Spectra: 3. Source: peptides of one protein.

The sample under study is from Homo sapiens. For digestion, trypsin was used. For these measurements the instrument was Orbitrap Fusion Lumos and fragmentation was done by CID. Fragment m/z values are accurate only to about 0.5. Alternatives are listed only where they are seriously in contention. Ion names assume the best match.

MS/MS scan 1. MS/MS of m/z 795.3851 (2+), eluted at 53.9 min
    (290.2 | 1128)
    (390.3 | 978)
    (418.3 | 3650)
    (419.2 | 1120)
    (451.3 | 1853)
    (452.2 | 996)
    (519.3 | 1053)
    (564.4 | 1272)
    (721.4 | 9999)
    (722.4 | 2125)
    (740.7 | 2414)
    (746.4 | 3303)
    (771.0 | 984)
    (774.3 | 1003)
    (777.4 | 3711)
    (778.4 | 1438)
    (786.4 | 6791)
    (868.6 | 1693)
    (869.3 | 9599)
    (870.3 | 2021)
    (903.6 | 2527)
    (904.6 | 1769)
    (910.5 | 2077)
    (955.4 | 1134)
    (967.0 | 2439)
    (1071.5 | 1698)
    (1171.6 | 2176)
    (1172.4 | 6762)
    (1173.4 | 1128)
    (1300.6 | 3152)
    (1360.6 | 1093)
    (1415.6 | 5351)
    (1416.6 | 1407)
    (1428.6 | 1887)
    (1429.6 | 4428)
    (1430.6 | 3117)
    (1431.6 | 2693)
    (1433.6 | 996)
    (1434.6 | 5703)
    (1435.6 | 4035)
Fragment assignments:
* 290.2 = y2 +DR
* 419.2 = y3 +E
* 869.3 = y7
* 1071.5 = y9 +SD
* 1172.4 = y10 +T
* 418.3 = b1 +[+304.2071]-I
* 519.3 = b2 +T
* 721.4 = b4 +SD
* 868.6 = b5 +F
* 955.4 = b6 +S
* 1171.6 = b8 +SE
* 1300.6 = b9 +E
* 1415.6 = b10 +D
* 390.3 = a1
* 786.4 = parent-H2O(2+)
* 870.3 = y7 M+1
* 1173.4 = y10 M+1
* 1416.6 = b10 M+1
Possible peptides: {"[+304.2071]-ITSDFSSEEDR": "99%"}

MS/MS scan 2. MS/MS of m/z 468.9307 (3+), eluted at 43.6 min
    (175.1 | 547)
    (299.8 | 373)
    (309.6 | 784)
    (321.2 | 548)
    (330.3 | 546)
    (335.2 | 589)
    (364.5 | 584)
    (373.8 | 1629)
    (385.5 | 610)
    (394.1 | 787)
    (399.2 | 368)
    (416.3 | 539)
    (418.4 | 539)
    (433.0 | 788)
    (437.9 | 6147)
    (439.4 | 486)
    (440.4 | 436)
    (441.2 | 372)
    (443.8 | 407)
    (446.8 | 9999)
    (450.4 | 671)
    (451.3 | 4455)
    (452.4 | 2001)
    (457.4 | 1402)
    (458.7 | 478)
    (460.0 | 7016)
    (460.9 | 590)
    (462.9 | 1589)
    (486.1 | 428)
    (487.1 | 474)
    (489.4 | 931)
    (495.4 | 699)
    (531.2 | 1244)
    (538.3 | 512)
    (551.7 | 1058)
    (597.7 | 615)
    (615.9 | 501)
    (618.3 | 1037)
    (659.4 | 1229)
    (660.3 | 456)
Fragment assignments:
* 175.1 = y1 +R
* 416.3 = y3 +LQ
* 531.2 = y4 +D
* 659.4 = y5 +Q
* 330.3 = y5(2+)
* 458.7 = y7(2+) +EQ
* 418.4 = b1 +[+304.2071]-L
* 489.4 = b2 +A
* 618.3 = b3 +E
* 373.8 = b4(2+) +Q
* 437.9 = b5(2+) +Q
* 495.4 = b6(2+) +D
* 551.7 = b7(2+) +L
* 615.9 = b8(2+) +Q
* 462.9 = parent-H2O(3+)
* 660.3 = y5 M+1
Possible peptides: {"[+304.2071]-LAEQQDLQR": "99%"}

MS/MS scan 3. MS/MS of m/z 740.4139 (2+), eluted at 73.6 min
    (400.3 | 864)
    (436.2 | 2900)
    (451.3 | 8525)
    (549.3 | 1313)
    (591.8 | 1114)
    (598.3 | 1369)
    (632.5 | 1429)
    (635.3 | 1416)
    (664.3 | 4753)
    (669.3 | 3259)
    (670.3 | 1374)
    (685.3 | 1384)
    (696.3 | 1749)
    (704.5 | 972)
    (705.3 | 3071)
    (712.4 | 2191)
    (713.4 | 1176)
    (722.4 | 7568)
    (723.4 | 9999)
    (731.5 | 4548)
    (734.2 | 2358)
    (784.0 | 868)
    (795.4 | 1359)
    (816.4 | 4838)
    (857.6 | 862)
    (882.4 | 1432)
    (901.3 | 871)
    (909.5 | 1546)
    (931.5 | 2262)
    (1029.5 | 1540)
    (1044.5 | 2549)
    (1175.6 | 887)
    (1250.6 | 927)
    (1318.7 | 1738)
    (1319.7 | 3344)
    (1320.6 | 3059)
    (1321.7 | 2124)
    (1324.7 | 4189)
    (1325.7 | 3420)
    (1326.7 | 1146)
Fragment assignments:
* 451.3 = y1 +K[+304.2071]
* 598.3 = y2 +F
* 685.3 = y3 +S
* 816.4 = y4 +M
* 931.5 = y5 +D
* 1044.5 = y6 +L
* 436.2 = b1 +[+304.2071]-M
* 549.3 = b2 +L
* 664.3 = b3 +D
* 795.4 = b4 +M
* 882.4 = b5 +S
* 1029.5 = b6 +F
* 731.5 = parent-H2O(2+)
Possible peptides: {"[+304.2071]-MLDMSFK[+304.2071]": "99%"}

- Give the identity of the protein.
  Nesprin-2 (SYNE2, Q8WXH0).